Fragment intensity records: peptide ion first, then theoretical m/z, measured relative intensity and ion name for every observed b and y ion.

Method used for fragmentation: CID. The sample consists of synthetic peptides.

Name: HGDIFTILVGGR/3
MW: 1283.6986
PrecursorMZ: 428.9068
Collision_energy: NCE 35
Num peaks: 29
175.119 1 y1
194.619 2 y4++
195.088 2 b2
212.103 1 b4++
232.140 6 y2
251.161 8 y5++
285.637 1 b5++
289.162 62 y3
307.703 4 y6++
310.115 1 b3
336.161 3 b6++
358.227 3 y7++
388.230 45 y4
392.703 25 b7++
423.199 10 b4
431.761 1 y8++
449.245 68 b8++
488.303 1 y9++
498.779 100 b9++
501.314 23 y5
527.290 13 b10++
555.801 1 b11++
570.267 3 b5
574.327 1 y11++
614.398 3 y6
671.315 6 b6
715.446 1 y7
784.399 14 b7
897.483 5 b8

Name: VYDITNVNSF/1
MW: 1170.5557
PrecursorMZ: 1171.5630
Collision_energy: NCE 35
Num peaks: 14
367.161 1 y3
378.166 3 b3
466.230 1 y4
491.250 2 b4
580.273 7 y5
592.298 3 b5
681.320 13 y6
706.341 18 b6
794.404 4 y7
805.409 100 b7
909.431 5 y8
919.452 29 b8
1006.484 42 b9
1072.495 1 y9

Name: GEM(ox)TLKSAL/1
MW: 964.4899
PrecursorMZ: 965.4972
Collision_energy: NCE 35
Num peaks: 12
290.171 1 y3
334.107 7 b3
418.266 27 y4
435.154 6 b4
531.350 13 y5
548.238 46 b5
632.398 6 y6
676.333 8 b6
763.365 66 b7
779.433 17 y7
834.403 100 b8
908.476 1 y8

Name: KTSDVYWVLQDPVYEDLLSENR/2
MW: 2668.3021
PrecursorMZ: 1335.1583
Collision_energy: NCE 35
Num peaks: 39
418.204 2 y3
432.209 7 b4
505.237 16 y4
531.277 10 b5
618.321 12 y5
668.333 1 b11++
694.341 18 b6
725.346 1 y12++
731.405 84 y6
766.393 1 b13++
789.376 2 y13++
846.432 35 y7
880.420 33 b7
895.452 1 y15++
912.446 1 b15++
969.960 1 b16++
975.474 22 y8
979.488 78 b8
988.492 1 y16++
1026.502 1 b17++
1092.572 50 b9
1119.557 1 y18++
1126.560 1 b19++
1138.537 41 y9
1220.587 52 y20++
1220.631 52 b10
1237.606 7 y10
1334.659 4 y11
1335.658 17 b11
1432.711 9 b12
1449.686 92 y12
1531.779 14 b13
1577.744 38 y13
1690.828 100 y14
1694.842 7 b14
1789.897 46 y15
1823.885 7 b15
1938.912 15 b16
1975.976 29 y16

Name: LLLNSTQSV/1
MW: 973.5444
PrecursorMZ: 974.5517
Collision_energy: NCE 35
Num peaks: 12
333.177 6 y3
340.259 2 b3
434.225 5 y4
454.302 17 b4
521.257 9 y5
541.334 17 b5
635.299 31 y6
642.382 29 b6
748.384 65 y7
770.441 100 b7
857.473 89 b8
861.468 3 y8

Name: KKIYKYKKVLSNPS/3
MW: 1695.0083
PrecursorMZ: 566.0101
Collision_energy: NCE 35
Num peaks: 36
203.103 28 y2
257.197 2 b2
267.176 1 b4++
317.146 1 y3
331.223 1 b5++
370.281 2 b3
372.716 1 y7++
404.178 2 y4
412.755 2 b6++
436.764 1 y8++
476.803 3 b7++
517.262 3 y5
518.295 6 y9++
533.345 4 b4
540.850 3 b8++
582.343 2 y10++
590.384 4 b9++
616.330 2 y6
646.926 9 b10++
661.440 5 b5
663.874 4 y11++
690.442 13 b11++
720.417 26 y12++
744.425 3 y7
747.464 100 b12++
784.464 47 y13++
795.990 1 b13++
824.503 2 b6
872.520 1 y8
952.598 1 b7
1035.583 1 y9
1080.693 1 b8
1163.678 1 y10
1179.761 1 b9
1292.845 1 b10
1326.742 1 y11

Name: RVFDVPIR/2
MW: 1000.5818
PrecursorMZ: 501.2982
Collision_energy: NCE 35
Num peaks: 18
175.119 5 y1
256.177 1 b2
288.203 1 y2
309.174 1 b5++
357.700 1 b6++
373.713 1 y6++
385.256 3 y3
403.245 2 b3
414.242 1 b7++
423.248 1 y7++
484.324 100 y4
518.272 90 b4
599.351 1 y5
617.341 10 b5
714.393 1 b6
746.420 2 y6
827.477 9 b7
845.488 4 y7

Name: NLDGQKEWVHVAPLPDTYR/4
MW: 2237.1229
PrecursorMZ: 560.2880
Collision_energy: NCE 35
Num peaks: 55
175.119 1 y1
220.119 1 y3++
228.134 1 b2
326.158 73 y5++
328.672 1 b6++
338.182 1 y2
343.161 1 b3
390.208 1 y10+++
393.193 1 b7++
400.183 1 b4
403.200 1 b10+++
423.231 1 y11+++
431.227 2 y7++
436.223 1 b11+++
439.230 7 y3
459.902 8 b12+++
466.745 1 y8++
485.258 1 y12+++
492.253 32 b13+++
516.280 1 y9++
528.241 1 b5
528.272 1 y13+++
529.947 6 b14+++
554.257 10 y4
570.970 1 y14+++
600.641 1 b16+++
604.296 1 b10++
613.656 1 y15+++
632.664 1 y16+++
634.323 5 b17+++
634.343 5 y11++
651.310 29 y5
656.336 1 b6
671.006 7 y17+++
689.349 37 b12++
708.701 1 y18+++
727.383 1 y12++
737.875 19 b13++
764.394 1 y6
791.904 1 y13++
794.418 100 b14++
861.446 1 y7
900.457 1 b16++
932.484 1 y8
950.981 1 b17++
971.458 1 b8
1006.005 1 y17++
1031.552 1 y9
1032.513 1 b18++
1062.547 1 y18++
1070.526 1 b9
1168.611 1 y10
1207.585 1 b10
1306.654 1 b11
1377.691 1 b12

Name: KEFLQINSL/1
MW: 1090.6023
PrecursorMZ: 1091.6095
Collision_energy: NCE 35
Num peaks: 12
333.177 1 y3
405.213 2 b3
446.261 1 y4
518.297 17 b4
574.320 7 y5
646.356 25 b5
687.404 5 y6
759.440 100 b6
834.472 6 y7
873.483 45 b7
960.515 56 b8
963.515 6 y8